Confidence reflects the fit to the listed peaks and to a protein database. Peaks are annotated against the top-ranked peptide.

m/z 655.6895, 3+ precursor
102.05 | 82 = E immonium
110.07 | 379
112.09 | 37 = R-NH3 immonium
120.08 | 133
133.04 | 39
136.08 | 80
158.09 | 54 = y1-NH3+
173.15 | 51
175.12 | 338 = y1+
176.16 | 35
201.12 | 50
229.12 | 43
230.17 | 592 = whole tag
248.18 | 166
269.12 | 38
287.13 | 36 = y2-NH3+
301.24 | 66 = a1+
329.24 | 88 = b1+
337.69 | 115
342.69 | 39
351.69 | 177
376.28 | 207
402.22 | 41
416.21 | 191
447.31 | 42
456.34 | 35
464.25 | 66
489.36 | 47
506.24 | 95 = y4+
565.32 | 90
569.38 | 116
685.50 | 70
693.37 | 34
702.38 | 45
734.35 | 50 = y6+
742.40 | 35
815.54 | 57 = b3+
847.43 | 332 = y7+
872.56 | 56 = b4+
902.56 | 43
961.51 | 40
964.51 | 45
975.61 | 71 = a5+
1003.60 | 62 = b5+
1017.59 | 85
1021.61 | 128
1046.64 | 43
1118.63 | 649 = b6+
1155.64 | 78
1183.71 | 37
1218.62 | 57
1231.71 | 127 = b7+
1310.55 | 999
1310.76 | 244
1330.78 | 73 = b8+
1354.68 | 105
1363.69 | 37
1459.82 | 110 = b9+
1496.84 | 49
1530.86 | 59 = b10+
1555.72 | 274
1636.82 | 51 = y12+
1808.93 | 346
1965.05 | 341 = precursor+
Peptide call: [TMT6plex]-VK[TMT6plex]EGMN[Deamidated]IVEAMER - 99%
Calculated mass: 1964.0477 Da; Precursor error: -0.5 ppm; Intensity explained: 41%; Bond coverage: 10 of 12; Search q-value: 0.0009; Protein's organism: Homo sapiens; Residues the ladder does not order: K2-E3, M11-E12

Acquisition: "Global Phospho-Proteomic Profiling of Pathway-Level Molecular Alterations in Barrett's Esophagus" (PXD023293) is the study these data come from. Source species: Homo sapiens. Conditions of this sample: material: esophageal biopsy; multiplexed: Barrett's esophagus, paired adjacent normal and non-Barrett's control biopsies. The digestion used trypsin. Instrument: Q Exactive HF-X. Multiply charged fragments may be listed at their singly charged m/z, since the data were charge-deconvoluted.